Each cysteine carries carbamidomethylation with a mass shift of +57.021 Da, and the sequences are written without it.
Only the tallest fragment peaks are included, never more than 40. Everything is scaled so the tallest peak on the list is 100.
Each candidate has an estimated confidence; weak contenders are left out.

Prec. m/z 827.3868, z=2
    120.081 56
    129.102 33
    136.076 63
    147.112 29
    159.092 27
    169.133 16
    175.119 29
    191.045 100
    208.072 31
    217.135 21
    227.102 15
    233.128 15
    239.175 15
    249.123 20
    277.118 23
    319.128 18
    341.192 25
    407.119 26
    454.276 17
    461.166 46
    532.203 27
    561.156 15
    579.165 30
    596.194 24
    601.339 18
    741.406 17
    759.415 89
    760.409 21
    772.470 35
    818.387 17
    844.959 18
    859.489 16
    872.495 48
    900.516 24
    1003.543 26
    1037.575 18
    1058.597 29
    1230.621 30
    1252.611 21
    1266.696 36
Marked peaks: 147.112 y1, 341.192 y3, 454.276 y4, 601.339 y5, 759.415 y7, 872.495 y8, 1230.621 y11, 596.194 b6, 129.102 y1-H2O, 741.406 y7-H2O, 407.119 b4-NH3, 579.165 b6-NH3, 818.387 p-H2O^2+, 249.123 internal TF, 120.081 F immonium, 159.092 W immonium
Candidate peptides:
* QGDTGDWIGTFLGHK with a sodium ion in place of a proton (+21.982 Da) (unlocalised), 90%
Organism: Mus musculus; Neutral mass: 1652.759 Da

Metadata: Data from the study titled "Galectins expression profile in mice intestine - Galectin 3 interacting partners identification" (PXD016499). The sample analysed here came from Mus musculus. The sample: strain: C57BL/6; material: jejunum enterocytes. Digestion was done with trypsin. These are HCD spectra.